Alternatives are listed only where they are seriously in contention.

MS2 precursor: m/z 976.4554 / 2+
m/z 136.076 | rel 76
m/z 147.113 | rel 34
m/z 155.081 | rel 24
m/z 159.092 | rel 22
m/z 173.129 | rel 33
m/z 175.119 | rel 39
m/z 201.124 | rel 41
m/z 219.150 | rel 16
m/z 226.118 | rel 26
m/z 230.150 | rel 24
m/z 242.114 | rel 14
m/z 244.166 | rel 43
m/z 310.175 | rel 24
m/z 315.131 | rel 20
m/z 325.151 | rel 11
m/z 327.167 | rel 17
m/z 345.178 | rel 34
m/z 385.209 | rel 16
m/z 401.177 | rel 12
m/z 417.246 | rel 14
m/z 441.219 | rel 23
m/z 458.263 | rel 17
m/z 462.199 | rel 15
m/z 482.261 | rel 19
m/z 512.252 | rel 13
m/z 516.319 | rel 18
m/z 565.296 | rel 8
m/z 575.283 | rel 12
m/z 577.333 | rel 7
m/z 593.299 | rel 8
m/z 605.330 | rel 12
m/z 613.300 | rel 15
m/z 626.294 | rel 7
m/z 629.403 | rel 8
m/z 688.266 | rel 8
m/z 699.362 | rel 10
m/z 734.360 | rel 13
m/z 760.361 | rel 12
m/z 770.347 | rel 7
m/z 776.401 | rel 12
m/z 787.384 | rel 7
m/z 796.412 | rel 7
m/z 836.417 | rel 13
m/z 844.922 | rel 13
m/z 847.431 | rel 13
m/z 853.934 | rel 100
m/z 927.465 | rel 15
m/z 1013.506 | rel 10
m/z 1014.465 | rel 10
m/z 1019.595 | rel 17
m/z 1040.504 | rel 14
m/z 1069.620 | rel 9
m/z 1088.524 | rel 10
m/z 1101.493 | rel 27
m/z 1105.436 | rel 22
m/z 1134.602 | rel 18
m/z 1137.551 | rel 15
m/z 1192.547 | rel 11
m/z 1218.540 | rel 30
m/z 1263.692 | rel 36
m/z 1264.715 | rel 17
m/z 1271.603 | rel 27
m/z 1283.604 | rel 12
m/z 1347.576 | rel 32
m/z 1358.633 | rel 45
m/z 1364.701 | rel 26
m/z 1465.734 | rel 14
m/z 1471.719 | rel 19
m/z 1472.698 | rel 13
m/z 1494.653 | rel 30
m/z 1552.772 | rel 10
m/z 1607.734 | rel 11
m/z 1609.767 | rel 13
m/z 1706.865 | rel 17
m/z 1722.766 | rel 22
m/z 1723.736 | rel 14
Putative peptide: TKDLFELDDDFTAMYK
Estimated probability: 99%
Monoisotopic mass: 1950.8921 Da | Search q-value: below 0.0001 | Species: Mus musculus
Peak annotations:
136.076,Y immonium
345.178,b3
147.113,y1
1347.576,y11
1218.540,y10
1494.653,y12
230.150,b2
310.175,y2
441.219,y3
1105.436,y9
1722.766,y14
458.263,b4
327.167,b3-H2O
613.300,y5
512.252,y4
734.360,b6
605.330,b5
760.361,y6
1607.734,y13
1192.547,b10
577.333,a5

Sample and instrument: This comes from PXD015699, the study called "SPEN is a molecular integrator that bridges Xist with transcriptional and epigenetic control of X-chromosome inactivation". The biological source of the sample is Mus musculus. Sample details: material: nuclear extract; extract: GFP-trap immunoprecipitate. The protease used was trypsin. Spectra from Q Exactive HF-X, fragmentation method HCD.